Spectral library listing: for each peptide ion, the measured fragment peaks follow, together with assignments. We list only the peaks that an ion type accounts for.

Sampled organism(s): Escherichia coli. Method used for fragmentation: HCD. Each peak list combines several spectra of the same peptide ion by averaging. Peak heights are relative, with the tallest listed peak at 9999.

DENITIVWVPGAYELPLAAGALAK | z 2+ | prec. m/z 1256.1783
159.092|1601 = imm. W
200.140|493 = y2-H2O
226.119|697 = int(PGA)
228.135|521 = int(NI)
242.150|563 = int(GAL)
244.093|727 = int(EN)
245.077|1144 = b2
357.177|495 = int(ENI)
359.120|3523 = b3
444.209|973 = a4
459.293|627 = y5
472.206|2049 = b4
481.278|520 = int(PLAAGA)
518.226|688 = int(PGAYE)
530.330|753 = y6
555.241|3271 = b5-H2O
556.237|1150 = b5-H2O M+1
573.252|1481 = b5
601.369|738 = y7
668.326|3318 = b6-H2O
686.335|1019 = b6
767.391|1237 = b7-H2O
768.383|1365 = b7-NH3
785.405|1778 = b7
811.506|4523 = y9
924.592|990 = y10
953.470|947 = b8-H2O
954.471|973 = b8-H2O M+1
971.487|1452 = b8
1216.696|621 = y12
1441.807|9999 = y15
1540.879|1395 = y16
1726.956|1026 = y17
Confidence: 99%

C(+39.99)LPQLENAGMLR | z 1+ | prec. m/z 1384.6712
101.072|391 = imm. Q
112.087|573 = imm. R-NH3
175.119|9999 = y1
226.118|4037 = int(PQ)
288.204|629 = y2
468.249|1689 = int(PQLE)
476.264|466 = y4
482.211|2451 = b4
547.304|1677 = y5
582.292|531 = int(PQLEN)
595.297|2150 = b5
644.322|738 = y6-NH3
661.343|4591 = y6
724.338|1833 = b6
838.372|570 = b7
909.419|2144 = b8
1128.587|1655 = y10
1366.675|555 = p-H2O
1367.653|690 = p-NH3
Confidence: 99%

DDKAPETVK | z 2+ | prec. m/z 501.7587
102.056|363 = imm. E
129.102|9999 = y1-H2O
130.086|2402 = y1-NH3
147.113|3857 = y1
199.108|428 = int(PE-CO)
200.140|331 = int(KA)
203.067|596 = a2
209.092|346 = int(PE-H2O)
227.103|791 = int(PE)
231.061|545 = b2
244.129|706 = int(DK)
246.181|806 = y2
310.140|558 = int(PET-H2O)
315.166|470 = int(DKA)
328.151|934 = int(PET)
341.146|594 = b3-H2O
347.229|1339 = y3
359.156|530 = b3
378.218|776 = y7-NH3++
386.732|1930 = y7++
399.188|389 = int(APET)
412.183|1495 = b4-H2O
427.219|668 = int(PETV)
430.194|2251 = b4
444.246|1385 = y8++
476.272|342 = y4
492.752|516 = p-H2O++
493.248|643 = p-NH3++
555.313|503 = y5-H2O
573.325|6845 = y5
626.351|656 = y6-H2O
644.362|5229 = y6
656.288|337 = b6
739.327|477 = b7-H2O
757.337|588 = b7
772.456|861 = y7
838.398|294 = b8-H2O
Confidence: 99%